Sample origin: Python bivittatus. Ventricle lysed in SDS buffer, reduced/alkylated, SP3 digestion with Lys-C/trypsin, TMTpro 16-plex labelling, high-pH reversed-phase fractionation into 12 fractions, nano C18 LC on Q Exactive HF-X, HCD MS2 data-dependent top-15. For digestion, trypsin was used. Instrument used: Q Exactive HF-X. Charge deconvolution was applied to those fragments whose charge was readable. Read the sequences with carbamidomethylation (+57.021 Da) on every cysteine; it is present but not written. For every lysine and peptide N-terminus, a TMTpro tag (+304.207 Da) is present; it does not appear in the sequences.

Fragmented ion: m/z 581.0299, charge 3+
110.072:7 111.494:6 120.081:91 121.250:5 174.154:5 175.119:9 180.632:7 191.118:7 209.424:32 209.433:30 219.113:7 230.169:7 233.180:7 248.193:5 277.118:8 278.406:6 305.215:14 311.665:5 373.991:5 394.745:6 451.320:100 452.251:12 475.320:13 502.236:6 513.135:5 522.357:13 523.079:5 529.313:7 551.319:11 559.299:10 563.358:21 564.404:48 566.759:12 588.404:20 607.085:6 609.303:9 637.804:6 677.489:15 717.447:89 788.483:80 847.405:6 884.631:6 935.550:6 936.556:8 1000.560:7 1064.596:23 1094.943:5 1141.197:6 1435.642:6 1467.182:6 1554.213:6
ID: GLLQ(+0.98)AFELLK (0.99)
Modifications: deamidation on Q4 | Chemical formula: C70[13C]14H139N13[15N]4O21 | Calculated monoisotopic mass: 1740.0683 Da | Mass error: -0.2 ppm | Bonds covered: 8 of 9 | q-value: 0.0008 | Protein: Titin (TTN, A0A9F5I8Y1) | Position in protein: 8155-8164 | Residues whose order the peaks leave open: G1-L2
Peaks accounted for: y1 at 451.320 | immonium F at 120.081 | b4 at 717.447 | b5 at 788.483 | y2 at 564.404 | b7 at 1064.596 | b3 at 588.404 | y3 at 677.489 | whole tag at 305.215 | b2 at 475.320 | int. FE at 277.118 | int. AF at 219.113 | int. AF-CO at 191.118 | b6 at 935.550